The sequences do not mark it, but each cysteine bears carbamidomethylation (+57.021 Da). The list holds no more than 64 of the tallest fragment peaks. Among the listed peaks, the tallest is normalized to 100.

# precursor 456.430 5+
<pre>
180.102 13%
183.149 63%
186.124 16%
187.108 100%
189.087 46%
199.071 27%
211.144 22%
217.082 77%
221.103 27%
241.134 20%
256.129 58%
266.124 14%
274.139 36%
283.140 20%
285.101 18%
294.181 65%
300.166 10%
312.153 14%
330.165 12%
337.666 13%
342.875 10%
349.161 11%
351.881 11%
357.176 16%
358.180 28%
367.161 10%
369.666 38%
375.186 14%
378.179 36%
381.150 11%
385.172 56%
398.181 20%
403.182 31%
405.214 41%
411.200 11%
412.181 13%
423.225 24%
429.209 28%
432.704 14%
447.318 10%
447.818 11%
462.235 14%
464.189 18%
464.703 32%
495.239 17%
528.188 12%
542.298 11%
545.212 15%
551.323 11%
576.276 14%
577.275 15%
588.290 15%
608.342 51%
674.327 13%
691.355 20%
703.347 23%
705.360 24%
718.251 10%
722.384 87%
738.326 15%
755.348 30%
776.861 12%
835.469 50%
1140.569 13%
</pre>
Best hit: SVSELPIM(ox)HQDW(kyn)LNGKEFK
Confidence: 85%
Close rivals: none of these (confidence 15%)
Elemental formula: C101H156N26O32S | Intensity explained: 71% | Cleavages seen: 13 of 18 | Measured neutral mass: 2277.114 Da | Order not fixed by the main ion series: S1-V2, P6-I7, H9-Q10, D11-W12, F18-K19
Labelled peaks:
ion	m/z
internal-LP-CO	183.149
internal-GK	186.124
b2	187.108
internal-SE-CO	189.087
internal-SE-H2O	199.071
internal-LP	211.144
internal-SE	217.082
b3-H2O	256.129
internal-HQ	266.124
b3	274.139
internal-M(ox)H	285.101
y2	294.181
internal-NGK	300.166
internal-SEL-H2O	312.153
internal-SEL	330.165
internal-PIM(ox)	358.180
a4	375.186
internal-HQD	381.150
b4-H2O	385.172
b4	403.182
y3-H2O	405.214
y3	423.225
internal-NGKE	429.209
internal-GKEF	462.235
internal-PIM(ox)H	495.239
internal-M(ox)HQD	528.188
y4	551.323
y14 3+	588.290
y5	608.342
y11 2+	703.347
y6-NH3	705.360
y6	722.384
internal-PIM(ox)HQD	738.326
y12 2+	776.861
y7	835.469
y9	1140.569

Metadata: Material from Homo sapiens was analysed. The sample: strain: HUDEP-2. Proteins were digested with trypsin. The mass spectrometer used was Q Exactive, with HCD as the fragmentation method.